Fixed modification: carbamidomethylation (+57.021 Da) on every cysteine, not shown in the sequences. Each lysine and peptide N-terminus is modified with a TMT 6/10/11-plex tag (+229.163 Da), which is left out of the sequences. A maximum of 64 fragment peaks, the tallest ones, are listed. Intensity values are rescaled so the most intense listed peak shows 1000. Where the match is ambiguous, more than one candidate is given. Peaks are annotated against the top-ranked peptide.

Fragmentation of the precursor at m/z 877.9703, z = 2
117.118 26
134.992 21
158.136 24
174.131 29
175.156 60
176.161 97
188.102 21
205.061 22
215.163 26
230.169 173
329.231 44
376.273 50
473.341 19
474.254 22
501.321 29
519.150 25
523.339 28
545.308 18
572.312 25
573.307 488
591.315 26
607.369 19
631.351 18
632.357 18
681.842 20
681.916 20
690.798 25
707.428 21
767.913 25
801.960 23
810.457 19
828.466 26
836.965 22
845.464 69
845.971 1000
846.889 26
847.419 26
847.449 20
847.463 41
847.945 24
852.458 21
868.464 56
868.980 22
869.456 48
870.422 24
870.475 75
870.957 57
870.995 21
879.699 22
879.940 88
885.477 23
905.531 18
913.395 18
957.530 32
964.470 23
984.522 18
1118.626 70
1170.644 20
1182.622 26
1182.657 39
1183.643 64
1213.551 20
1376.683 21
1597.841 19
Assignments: 376.273 = y1 | 523.339 = y2 | 885.477 = y5 | 1182.622 = y8 | 573.307 = b3 | 870.475 = b6 | 984.522 = b7 | 607.369 = y3-NH3 | 707.428 = y4-CH4SO | 852.458 = b6-H2O | 545.308 = a3 | 845.971 = parent-CH4SO++ | 868.980 = parent-H2O++ | 869.456 = parent-NH3++ | 230.169 = tag ion
Rank 1: VEDPTVNM(ox)TFK
Match probability: 99%
Not ruled out: none found
Modifications: oxidation on M8; Mass error: -3.7 ppm; Bonds covered: 5 of 10; Protein: Elongation factor Tu, chloroplastic (HaLaN_20616, A0A699ZWK5); Residues: 389-399

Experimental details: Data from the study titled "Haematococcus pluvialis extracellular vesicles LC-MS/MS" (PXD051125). The study profiles the proteins of extracellular vesicles isolated from the culture medium of the microalga Haematococcus pluvialis at three growth stages (green vegetative motile, green nonmotile, red nonmotile cyst), grown under high light and sodium acetate stress. Two biological replicates per stage were TMT-labelled, pooled, and fractionated by HPLC before LC-MS/MS. The sample was digested using trypsin.